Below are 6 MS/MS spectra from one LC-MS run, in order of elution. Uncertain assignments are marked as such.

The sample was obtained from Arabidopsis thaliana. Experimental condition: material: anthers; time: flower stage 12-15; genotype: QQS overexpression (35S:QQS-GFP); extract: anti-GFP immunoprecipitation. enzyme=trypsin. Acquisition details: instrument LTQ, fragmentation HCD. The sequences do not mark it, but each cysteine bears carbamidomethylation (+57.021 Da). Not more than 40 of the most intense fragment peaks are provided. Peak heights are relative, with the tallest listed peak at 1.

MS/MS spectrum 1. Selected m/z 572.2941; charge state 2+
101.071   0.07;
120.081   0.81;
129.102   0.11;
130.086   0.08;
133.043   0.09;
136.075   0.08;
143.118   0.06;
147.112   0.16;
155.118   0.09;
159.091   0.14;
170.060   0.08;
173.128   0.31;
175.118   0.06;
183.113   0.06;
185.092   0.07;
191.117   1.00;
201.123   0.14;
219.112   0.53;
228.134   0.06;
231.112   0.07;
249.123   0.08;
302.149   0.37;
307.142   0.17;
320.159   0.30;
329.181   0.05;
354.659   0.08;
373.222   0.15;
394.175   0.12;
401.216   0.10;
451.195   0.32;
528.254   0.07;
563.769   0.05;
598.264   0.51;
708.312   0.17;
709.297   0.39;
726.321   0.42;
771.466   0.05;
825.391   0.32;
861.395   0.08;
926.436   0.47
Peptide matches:
1. DPCLNVNALK [0.60]
Fragment ions:
101.071   0.07 ?;
120.081   0.81 ?;
129.102   0.11 y1-H2O;
130.086   0.08 y1-NH3;
133.043   0.09 C(cam) immonium;
136.075   0.08 ?;
143.118   0.06 ?;
147.112   0.16 y1;
155.118   0.09 ?;
159.091   0.14 ?;
170.060   0.08 ?;
173.128   0.31 ?;
175.118   0.06 ?;
183.113   0.06 ?;
185.092   0.07 a2;
191.117   1.00 ?;
201.123   0.14 ?;
219.112   0.53 ?;
228.134   0.06 ?;
231.112   0.07 ?;
249.123   0.08 ?;
302.149   0.37 ?;
307.142   0.17 ?;
320.159   0.30 ?;
329.181   0.05 ?;
354.659   0.08 ?;
373.222   0.15 ?;
394.175   0.12 ?;
401.216   0.10 ?;
451.195   0.32 ?;
528.254   0.07 ?;
563.769   0.05 ?;
598.264   0.51 ?;
708.312   0.17 ?;
709.297   0.39 ?;
726.321   0.42 ?;
771.466   0.05 y7;
825.391   0.32 ?;
861.395   0.08 ?;
926.436   0.47 ?

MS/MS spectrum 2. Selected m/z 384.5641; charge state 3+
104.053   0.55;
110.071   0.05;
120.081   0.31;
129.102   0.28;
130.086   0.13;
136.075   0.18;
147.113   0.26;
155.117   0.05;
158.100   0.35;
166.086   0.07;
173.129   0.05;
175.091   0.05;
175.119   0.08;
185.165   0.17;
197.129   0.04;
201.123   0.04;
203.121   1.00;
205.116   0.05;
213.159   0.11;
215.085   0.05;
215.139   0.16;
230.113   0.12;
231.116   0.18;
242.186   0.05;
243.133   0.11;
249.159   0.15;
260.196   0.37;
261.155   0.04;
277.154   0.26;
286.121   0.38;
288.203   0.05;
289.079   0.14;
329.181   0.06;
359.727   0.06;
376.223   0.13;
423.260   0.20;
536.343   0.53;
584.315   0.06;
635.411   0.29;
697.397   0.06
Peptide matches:
1. VLEILSHVNK [0.90]
Fragment ions:
104.053   0.55 ?;
110.071   0.05 H immonium;
120.081   0.31 ?;
129.102   0.28 y1-H2O;
130.086   0.13 y1-NH3;
136.075   0.18 ?;
147.113   0.26 y1;
155.117   0.05 ?;
158.100   0.35 ?;
166.086   0.07 ?;
173.129   0.05 ?;
175.091   0.05 ?;
175.119   0.08 ?;
185.165   0.17 a2;
197.129   0.04 ?;
201.123   0.04 ?;
203.121   1.00 ?;
205.116   0.05 ?;
213.159   0.11 b2;
215.085   0.05 ?;
215.139   0.16 ?;
230.113   0.12 ?;
231.116   0.18 ?;
242.186   0.05 ?;
243.133   0.11 ?;
249.159   0.15 ?;
260.196   0.37 ?;
261.155   0.04 y2;
277.154   0.26 ?;
286.121   0.38 ?;
288.203   0.05 ?;
289.079   0.14 ?;
329.181   0.06 ?;
359.727   0.06 ?;
376.223   0.13 ?;
423.260   0.20 ?;
536.343   0.53 ?;
584.315   0.06 y5;
635.411   0.29 ?;
697.397   0.06 y6

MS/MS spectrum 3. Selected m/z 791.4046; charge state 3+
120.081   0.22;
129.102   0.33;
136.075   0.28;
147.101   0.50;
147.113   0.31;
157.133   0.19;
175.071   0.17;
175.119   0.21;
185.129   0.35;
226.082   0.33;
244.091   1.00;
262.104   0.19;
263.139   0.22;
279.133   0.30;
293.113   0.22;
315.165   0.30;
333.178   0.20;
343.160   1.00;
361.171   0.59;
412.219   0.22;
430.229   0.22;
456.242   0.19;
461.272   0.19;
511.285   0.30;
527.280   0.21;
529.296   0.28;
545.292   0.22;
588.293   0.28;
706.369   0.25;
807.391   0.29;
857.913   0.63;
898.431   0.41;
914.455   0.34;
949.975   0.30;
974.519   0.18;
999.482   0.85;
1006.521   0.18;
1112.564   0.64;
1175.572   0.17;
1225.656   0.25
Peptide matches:
1. SSSVIAITSDGEIITGGHADNSIK [0.99]
Fragment ions:
120.081   0.22 ?;
129.102   0.33 y1-H2O;
136.075   0.28 ?;
147.101   0.50 ?;
147.113   0.31 y1;
157.133   0.19 internal-IA-CO;
175.071   0.17 b2;
175.119   0.21 ?;
185.129   0.35 internal-IA;
226.082   0.33 ?;
244.091   1.00 b3-H2O;
262.104   0.19 b3;
263.139   0.22 ?;
279.133   0.30 ?;
293.113   0.22 ?;
315.165   0.30 y6-H2O^2+;
333.178   0.20 a4;
343.160   1.00 b4-H2O;
361.171   0.59 b4;
412.219   0.22 ?;
430.229   0.22 ?;
456.242   0.19 b5-H2O;
461.272   0.19 y4;
511.285   0.30 ?;
527.280   0.21 b6-H2O;
529.296   0.28 ?;
545.292   0.22 b6;
588.293   0.28 ?;
706.369   0.25 y14^2+;
807.391   0.29 y16^2+;
857.913   0.63 y17^2+;
898.431   0.41 y9;
914.455   0.34 y18^2+;
949.975   0.30 y19^2+;
974.519   0.18 ?;
999.482   0.85 y10;
1006.521   0.18 y20^2+;
1112.564   0.64 y11;
1175.572   0.17 ?;
1225.656   0.25 y12

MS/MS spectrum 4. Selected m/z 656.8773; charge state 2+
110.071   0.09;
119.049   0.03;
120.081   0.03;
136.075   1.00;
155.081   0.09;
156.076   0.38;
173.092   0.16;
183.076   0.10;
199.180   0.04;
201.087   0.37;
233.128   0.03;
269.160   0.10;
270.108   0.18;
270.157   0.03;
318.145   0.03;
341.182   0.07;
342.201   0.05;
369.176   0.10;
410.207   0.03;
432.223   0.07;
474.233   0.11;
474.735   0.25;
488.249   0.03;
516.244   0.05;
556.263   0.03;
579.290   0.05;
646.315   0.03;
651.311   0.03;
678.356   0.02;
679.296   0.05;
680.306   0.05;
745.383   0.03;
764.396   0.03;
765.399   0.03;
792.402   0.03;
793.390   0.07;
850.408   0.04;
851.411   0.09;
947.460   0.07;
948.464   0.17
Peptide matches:
1. ILDLIVGNVNDK [0.90]
Fragment ions:
110.071   0.09 ?;
119.049   0.03 ?;
120.081   0.03 ?;
136.075   1.00 ?;
155.081   0.09 ?;
156.076   0.38 ?;
173.092   0.16 ?;
183.076   0.10 ?;
199.180   0.04 a2;
201.087   0.37 ?;
233.128   0.03 ?;
269.160   0.10 ?;
270.108   0.18 ?;
270.157   0.03 ?;
318.145   0.03 ?;
341.182   0.07 ?;
342.201   0.05 b3;
369.176   0.10 ?;
410.207   0.03 ?;
432.223   0.07 ?;
474.233   0.11 ?;
474.735   0.25 ?;
488.249   0.03 ?;
516.244   0.05 ?;
556.263   0.03 ?;
579.290   0.05 ?;
646.315   0.03 y6;
651.311   0.03 ?;
678.356   0.02 ?;
679.296   0.05 ?;
680.306   0.05 ?;
745.383   0.03 y7;
764.396   0.03 ?;
765.399   0.03 ?;
792.402   0.03 ?;
793.390   0.07 ?;
850.408   0.04 ?;
851.411   0.09 ?;
947.460   0.07 ?;
948.464   0.17 ?

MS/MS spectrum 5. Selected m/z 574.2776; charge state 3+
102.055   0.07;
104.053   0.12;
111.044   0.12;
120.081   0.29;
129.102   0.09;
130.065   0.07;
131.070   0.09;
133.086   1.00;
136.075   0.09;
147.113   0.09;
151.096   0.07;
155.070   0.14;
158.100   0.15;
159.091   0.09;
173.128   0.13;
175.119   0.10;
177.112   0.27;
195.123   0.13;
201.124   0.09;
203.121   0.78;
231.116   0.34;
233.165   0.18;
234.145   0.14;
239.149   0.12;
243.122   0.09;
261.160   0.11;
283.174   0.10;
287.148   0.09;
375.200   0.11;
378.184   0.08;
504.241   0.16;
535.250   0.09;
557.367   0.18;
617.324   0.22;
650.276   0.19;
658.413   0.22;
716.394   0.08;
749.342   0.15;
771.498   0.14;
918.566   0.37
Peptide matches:
1. LFSPEAACEVIEAER [0.90]
Fragment ions:
102.055   0.07 E immonium;
104.053   0.12 ?;
111.044   0.12 ?;
120.081   0.29 F immonium;
129.102   0.09 ?;
130.065   0.07 ?;
131.070   0.09 ?;
133.086   1.00 ?;
136.075   0.09 ?;
147.113   0.09 ?;
151.096   0.07 ?;
155.070   0.14 ?;
158.100   0.15 ?;
159.091   0.09 ?;
173.128   0.13 ?;
175.119   0.10 y1;
177.112   0.27 ?;
195.123   0.13 ?;
201.124   0.09 ?;
203.121   0.78 ?;
231.116   0.34 ?;
233.165   0.18 a2;
234.145   0.14 ?;
239.149   0.12 ?;
243.122   0.09 ?;
261.160   0.11 b2;
283.174   0.10 ?;
287.148   0.09 ?;
375.200   0.11 y3;
378.184   0.08 ?;
504.241   0.16 y4;
535.250   0.09 ?;
557.367   0.18 ?;
617.324   0.22 y5;
650.276   0.19 ?;
658.413   0.22 ?;
716.394   0.08 y6;
749.342   0.15 ?;
771.498   0.14 ?;
918.566   0.37 ?

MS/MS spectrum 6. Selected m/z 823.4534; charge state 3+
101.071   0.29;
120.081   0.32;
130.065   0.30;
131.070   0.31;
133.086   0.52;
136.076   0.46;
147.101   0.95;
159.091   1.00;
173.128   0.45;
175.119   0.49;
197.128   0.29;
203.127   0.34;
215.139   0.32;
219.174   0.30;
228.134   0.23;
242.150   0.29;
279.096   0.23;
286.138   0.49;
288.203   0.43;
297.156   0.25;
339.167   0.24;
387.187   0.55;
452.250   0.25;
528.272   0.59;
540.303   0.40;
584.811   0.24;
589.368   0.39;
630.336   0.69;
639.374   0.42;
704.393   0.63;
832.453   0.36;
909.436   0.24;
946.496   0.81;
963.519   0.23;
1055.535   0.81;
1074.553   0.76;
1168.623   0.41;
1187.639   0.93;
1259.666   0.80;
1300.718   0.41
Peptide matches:
1. VPETIVSTNNIILQNQDSTILR [0.99]
Fragment ions:
101.071   0.29 Q immonium;
120.081   0.32 ?;
130.065   0.30 ?;
131.070   0.31 ?;
133.086   0.52 ?;
136.076   0.46 ?;
147.101   0.95 ?;
159.091   1.00 ?;
173.128   0.45 ?;
175.119   0.49 y1;
197.128   0.29 b2;
203.127   0.34 ?;
215.139   0.32 internal-TI;
219.174   0.30 ?;
228.134   0.23 internal-NI;
242.150   0.29 internal-LQ;
279.096   0.23 ?;
286.138   0.49 ?;
288.203   0.43 y2;
297.156   0.25 ?;
339.167   0.24 ?;
387.187   0.55 ?;
452.250   0.25 ?;
528.272   0.59 ?;
540.303   0.40 b5;
584.811   0.24 ?;
589.368   0.39 y5;
630.336   0.69 ?;
639.374   0.42 b6;
704.393   0.63 y6;
832.453   0.36 y7;
909.436   0.24 ?;
946.496   0.81 y8;
963.519   0.23 ?;
1055.535   0.81 b10;
1074.553   0.76 y9;
1168.623   0.41 b11;
1187.639   0.93 y10;
1259.666   0.80 ?;
1300.718   0.41 y11
Likely interfering peptide: GDLTPAQTLDLLCTK, 2+, precursor 823.43. Ions: 286.138 [b3], 387.187 [b4], 963.519 [y8], 1259.666 [y11]